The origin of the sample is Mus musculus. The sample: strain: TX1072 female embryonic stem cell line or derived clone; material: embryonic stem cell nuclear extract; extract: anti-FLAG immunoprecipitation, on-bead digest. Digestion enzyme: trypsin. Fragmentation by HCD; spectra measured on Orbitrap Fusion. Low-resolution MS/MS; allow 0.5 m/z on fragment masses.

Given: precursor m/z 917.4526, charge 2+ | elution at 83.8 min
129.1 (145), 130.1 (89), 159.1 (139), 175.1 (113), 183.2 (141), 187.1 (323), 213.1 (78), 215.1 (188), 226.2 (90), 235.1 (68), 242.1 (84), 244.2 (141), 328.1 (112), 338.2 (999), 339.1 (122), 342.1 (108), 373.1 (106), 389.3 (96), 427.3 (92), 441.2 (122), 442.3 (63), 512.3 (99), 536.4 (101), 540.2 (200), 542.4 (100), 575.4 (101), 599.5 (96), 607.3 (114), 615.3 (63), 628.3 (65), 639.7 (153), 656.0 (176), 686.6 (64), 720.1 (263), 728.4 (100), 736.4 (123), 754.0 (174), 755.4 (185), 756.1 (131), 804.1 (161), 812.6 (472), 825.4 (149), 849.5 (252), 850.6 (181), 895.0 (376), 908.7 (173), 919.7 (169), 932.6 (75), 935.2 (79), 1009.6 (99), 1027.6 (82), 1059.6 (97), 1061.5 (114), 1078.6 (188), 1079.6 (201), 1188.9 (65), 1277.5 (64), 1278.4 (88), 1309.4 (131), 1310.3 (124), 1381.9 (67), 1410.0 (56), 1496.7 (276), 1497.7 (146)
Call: [Gln->pyro-Glu]-QSEVESIQEVLRDYR
P(correct): 0.99
Molecular formula: C78H124N22O29
Error: +0.1 ppm
Matched intensity: 28%
Backbone bonds with an ion: 6 of 14
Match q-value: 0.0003
Protein's organism: Mus musculus
Observed mass: 1832.891 Da
Order not fixed by the main ion series: Q1-E3, E5-I7, Q8-R12
Annotation: 175.1 = y1, 328.1 = b3, 338.2 = y2, 427.3 = b4, 615.3 = a6, 728.4 = a7, 754.0 = y12^2, 908.7 = prec-18^2, 932.6 = y7-18, 1061.5 = y8-17, 1078.6 = y8, 1381.9 = b12, 1496.7 = b13, 1497.7 = b13 iso1